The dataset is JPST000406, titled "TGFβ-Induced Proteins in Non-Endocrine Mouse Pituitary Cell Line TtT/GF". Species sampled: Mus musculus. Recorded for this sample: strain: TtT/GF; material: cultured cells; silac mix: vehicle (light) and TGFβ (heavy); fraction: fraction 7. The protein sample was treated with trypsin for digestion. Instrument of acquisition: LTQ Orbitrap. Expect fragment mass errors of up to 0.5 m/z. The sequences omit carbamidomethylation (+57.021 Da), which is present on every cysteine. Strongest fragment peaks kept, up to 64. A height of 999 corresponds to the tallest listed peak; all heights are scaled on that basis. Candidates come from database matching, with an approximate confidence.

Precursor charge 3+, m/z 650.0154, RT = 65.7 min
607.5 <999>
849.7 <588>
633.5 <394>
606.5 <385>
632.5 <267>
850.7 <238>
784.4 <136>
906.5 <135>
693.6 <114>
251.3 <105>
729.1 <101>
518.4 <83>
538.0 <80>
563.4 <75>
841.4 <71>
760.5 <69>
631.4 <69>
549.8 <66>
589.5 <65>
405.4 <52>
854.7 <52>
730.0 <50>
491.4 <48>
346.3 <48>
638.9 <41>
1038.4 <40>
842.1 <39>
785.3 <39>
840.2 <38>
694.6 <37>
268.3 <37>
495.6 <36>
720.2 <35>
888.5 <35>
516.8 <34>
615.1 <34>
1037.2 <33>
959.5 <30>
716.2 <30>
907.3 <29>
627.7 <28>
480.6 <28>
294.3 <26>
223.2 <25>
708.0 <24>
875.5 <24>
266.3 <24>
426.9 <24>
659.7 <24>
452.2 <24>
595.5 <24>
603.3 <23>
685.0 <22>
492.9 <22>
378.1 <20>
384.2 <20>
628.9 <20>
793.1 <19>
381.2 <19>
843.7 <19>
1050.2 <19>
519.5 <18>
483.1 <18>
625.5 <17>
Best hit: HLLQAPVDDAQEILHSR[+6.0201] - 99%
Molecular formula: C78[13C]6H136N26O27 | Cleavages seen: 10 of 16 | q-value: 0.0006 | From protein: Protein transport protein Sec23A (Sec23a, Q01405) | Taxon: Mus musculus
Assignments:
607.5 <999> none
849.7 <588> y15++
633.5 <394> none
606.5 <385> none
632.5 <267> a6
850.7 <238> none
784.4 <136> y14-H2O++ or y14-NH3++
906.5 <135> y16++
693.6 <114> y12++
251.3 <105> b2
729.1 <101> y13++
518.4 <83> y4
538.0 <80> y9++
563.4 <75> b5
841.4 <71> none
760.5 <69> y6
631.4 <69> y5
549.8 <66> none
589.5 <65> none
405.4 <52> y3
854.7 <52> none
730.0 <50> none
491.4 <48> none
346.3 <48> b3-H2O
638.9 <41> none
1038.4 <40> none
842.1 <39> none
785.3 <39> none
840.2 <38> none
694.6 <37> none
268.3 <37> y2
495.6 <36> none
720.2 <35> none
888.5 <35> none
516.8 <34> none
615.1 <34> none
1037.2 <33> none
959.5 <30> none
716.2 <30> none
907.3 <29> none
627.7 <28> none
480.6 <28> none
294.3 <26> none
223.2 <25> a2
708.0 <24> none
875.5 <24> none
266.3 <24> none
426.9 <24> none
659.7 <24> none
452.2 <24> none
595.5 <24> none
603.3 <23> none
685.0 <22> none
492.9 <22> none
378.1 <20> none
384.2 <20> none
628.9 <20> none
793.1 <19> none
381.2 <19> none
843.7 <19> none
1050.2 <19> none
519.5 <18> y4 M+1
483.1 <18> none
625.5 <17> none